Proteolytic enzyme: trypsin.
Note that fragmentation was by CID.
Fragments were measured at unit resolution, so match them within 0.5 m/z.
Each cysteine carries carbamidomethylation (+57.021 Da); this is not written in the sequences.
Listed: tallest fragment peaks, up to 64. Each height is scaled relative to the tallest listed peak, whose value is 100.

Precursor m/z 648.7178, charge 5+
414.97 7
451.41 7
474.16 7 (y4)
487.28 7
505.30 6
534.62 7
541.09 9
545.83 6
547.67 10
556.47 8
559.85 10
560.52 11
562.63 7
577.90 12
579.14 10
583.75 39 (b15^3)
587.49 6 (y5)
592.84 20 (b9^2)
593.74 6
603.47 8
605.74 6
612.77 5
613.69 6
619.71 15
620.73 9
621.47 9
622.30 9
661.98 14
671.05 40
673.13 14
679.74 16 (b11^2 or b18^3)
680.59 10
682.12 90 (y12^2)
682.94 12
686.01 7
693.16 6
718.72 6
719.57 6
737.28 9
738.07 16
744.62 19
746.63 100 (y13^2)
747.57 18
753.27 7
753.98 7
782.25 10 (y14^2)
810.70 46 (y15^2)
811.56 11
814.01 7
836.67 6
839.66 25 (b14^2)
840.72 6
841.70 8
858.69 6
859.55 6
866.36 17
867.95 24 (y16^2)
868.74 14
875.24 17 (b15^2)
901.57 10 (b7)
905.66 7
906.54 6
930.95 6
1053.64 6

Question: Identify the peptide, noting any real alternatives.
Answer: NHHVHLYPWSSFDGAEASNFDIKLPETK (confidence 99%)

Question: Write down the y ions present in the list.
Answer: y4, y5, y12, y13, y14, y15 and y16.

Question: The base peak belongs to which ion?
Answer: m/z 746.63 is assigned as y13^2, that is, the last 13 residues (EASNFDIKLPETK), charge 2+.

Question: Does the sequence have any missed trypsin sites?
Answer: It contains 1, located after K23.

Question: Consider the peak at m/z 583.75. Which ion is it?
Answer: mz=583.75; ion=b15^3; description=the first 15 residues (NHHVHLYPWSSFDGA), charge 3+